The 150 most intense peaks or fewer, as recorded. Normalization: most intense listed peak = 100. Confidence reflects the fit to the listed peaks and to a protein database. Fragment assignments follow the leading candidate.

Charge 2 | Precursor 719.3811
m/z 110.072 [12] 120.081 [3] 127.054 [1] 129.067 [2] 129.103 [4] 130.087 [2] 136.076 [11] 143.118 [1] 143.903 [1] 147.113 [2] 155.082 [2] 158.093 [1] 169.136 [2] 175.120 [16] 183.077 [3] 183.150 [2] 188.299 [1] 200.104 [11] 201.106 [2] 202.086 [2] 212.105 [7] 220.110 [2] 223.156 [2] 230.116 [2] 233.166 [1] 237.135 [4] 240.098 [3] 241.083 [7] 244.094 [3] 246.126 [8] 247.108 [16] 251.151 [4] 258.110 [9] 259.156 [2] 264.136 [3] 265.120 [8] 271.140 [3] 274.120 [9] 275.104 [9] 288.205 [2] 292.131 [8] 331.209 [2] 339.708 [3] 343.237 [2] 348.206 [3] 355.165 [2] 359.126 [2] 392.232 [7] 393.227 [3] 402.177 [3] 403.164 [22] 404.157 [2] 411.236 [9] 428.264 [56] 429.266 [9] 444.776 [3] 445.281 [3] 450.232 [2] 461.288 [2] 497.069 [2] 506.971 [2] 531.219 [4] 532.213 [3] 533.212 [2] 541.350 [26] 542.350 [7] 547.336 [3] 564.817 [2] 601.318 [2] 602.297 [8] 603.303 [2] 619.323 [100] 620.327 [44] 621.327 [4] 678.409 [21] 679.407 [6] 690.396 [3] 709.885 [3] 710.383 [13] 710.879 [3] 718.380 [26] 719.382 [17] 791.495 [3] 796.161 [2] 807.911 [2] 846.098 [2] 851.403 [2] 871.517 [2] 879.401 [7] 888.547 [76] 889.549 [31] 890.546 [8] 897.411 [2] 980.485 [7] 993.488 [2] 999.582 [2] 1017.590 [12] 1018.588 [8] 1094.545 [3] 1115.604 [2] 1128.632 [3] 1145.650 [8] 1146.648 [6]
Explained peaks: 110.07 (immonium H); 136.08 (immonium Y); 155.08 (int(PG)); 158.09 (y(1)-NH3+); 175.12 (y(1)+); 223.16 (int(LH-CO)); 251.15 (int(LH)); 264.14 (a(2)+); 274.12 (b(2)-H2O+); 275.10 (b(2)-NH3+); 292.13 (b(2)+); 331.21 (y(3)+); 339.71 (y(6)++); 348.21 (int(PLH)); 403.16 (b(3)-H2O+); 411.24 (y(4)-NH3+); 428.26 (y(4)+); 429.27 (y(4)+ iso1); 444.78 (y(8)++); 445.28 (y(8)++ iso1); 461.29 (int(PLHL)); 532.21 (b(4)-H2O+); 533.21 (b(4)-H2O+ iso1); 541.35 (y(5)+); 542.35 (y(5)+ iso1); 564.82 (y(10)-H2O++); 678.41 (y(6)+); 679.41 (y(6)+ iso1); 710.38 (parent-H2O++); 710.88 (parent-H2O++ iso1); 719.38 (parent++); 791.50 (y(7)+); 871.52 (y(8)-NH3+); 879.40 (b(7)-H2O+); 888.55 (y(8)+); 889.55 (y(8)+ iso1); 890.55 (y(8)+ iso2); 897.41 (b(7)+); 999.58 (y(9)-H2O+); 1017.59 (y(9)+); 1018.59 (y(9)+ iso1); 1128.63 (y(10)-H2O+)
Peptide call: QYQ[+0.9840]EPLHLPGVR (50%); QYQEPLHLPGVR as its M+1 isotope (25%); Q[+0.9840]YQEPLHLPGVR (20%)

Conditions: The analysed material came from Homo sapiens. Peptide fragmentation: HCD.